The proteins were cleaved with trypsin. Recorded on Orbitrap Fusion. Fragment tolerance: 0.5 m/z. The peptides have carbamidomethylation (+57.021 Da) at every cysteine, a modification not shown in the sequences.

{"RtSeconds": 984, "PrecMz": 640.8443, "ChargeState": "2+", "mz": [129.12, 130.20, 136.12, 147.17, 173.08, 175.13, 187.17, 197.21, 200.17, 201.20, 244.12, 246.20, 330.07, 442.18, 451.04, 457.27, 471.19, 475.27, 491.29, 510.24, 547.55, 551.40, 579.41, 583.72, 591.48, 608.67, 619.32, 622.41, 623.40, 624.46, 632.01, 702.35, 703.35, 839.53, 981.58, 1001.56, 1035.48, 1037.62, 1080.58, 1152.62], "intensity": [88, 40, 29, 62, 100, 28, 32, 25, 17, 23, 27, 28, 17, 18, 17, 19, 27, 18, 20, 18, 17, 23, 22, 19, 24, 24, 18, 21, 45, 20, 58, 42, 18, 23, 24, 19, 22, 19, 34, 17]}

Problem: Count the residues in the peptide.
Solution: 12 residues long.

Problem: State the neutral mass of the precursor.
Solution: 1279.674 Da, from (m/z − 1.00728) × 2.

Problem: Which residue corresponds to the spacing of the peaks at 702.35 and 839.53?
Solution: Observed difference: 137.18. Matching residue: histidine (H). Residue mass: 137.06.

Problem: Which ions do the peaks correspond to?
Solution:
y1-18 129.12
y1 147.17
b2 187.17
y2 246.20
b5 442.18
y9^2 491.29
a6 551.40
b6 579.41
y11^2 591.48
precursor-18^2 632.01
y6 702.35
y6 13C 703.35
y7 839.53
y9 981.58
b10 1035.48

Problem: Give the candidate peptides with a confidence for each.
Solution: VSLAAHPTEEVK (confidence 0.99)

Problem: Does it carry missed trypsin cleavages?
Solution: The peptide contains none.